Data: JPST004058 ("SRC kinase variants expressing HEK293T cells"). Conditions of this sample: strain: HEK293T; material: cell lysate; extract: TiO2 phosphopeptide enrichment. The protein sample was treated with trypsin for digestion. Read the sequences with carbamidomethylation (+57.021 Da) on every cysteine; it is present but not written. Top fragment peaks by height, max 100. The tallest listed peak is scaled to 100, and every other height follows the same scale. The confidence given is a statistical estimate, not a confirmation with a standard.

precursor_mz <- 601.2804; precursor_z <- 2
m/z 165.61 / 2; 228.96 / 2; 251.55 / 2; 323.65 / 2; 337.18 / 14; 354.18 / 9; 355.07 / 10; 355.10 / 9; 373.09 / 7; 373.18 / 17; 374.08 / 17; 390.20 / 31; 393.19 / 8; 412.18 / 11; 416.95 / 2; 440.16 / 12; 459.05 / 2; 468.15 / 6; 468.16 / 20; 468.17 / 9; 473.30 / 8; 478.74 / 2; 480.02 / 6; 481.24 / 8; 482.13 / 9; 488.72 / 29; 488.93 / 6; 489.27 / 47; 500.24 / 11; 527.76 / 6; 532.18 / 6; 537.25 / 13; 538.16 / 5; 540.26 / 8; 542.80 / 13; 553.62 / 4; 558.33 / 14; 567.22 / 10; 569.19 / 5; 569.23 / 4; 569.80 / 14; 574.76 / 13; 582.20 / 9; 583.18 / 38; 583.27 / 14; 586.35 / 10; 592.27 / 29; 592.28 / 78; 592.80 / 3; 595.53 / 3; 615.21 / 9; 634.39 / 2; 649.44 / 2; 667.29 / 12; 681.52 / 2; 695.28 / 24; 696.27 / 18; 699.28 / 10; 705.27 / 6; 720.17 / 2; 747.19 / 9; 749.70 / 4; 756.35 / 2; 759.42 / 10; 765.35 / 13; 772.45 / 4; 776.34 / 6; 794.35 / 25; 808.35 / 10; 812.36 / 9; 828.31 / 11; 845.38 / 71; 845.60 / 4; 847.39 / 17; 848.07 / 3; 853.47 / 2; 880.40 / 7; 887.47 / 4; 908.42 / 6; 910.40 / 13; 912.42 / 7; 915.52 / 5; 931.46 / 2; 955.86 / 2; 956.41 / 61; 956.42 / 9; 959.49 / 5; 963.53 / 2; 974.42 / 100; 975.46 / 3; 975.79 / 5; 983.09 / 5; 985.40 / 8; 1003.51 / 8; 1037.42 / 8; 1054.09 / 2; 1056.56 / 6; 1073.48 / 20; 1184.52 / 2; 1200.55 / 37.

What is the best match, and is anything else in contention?
QVEY(+79.97)LVNEK (99%)

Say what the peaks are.
* 373.18 = y3-NH3
* 390.20 = y3
* 489.27 = y4
* 537.25 = y8^2
* 582.20 = b4-H2O
* 583.18 = b4-NH3
* 592.27 = precursor-H2O^2
* 695.28 = b5-H2O
* 696.27 = b5-NH3
* 794.35 = b6-H2O
* 812.36 = b6
* 845.38 = y6
* 956.41 = y7-H2O
* 974.42 = y7
* 1037.42 = b8-H2O
* 1073.48 = y8

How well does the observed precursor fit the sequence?
The theoretical value, m/z 601.2787, yields a relative error of +2.9 ppm.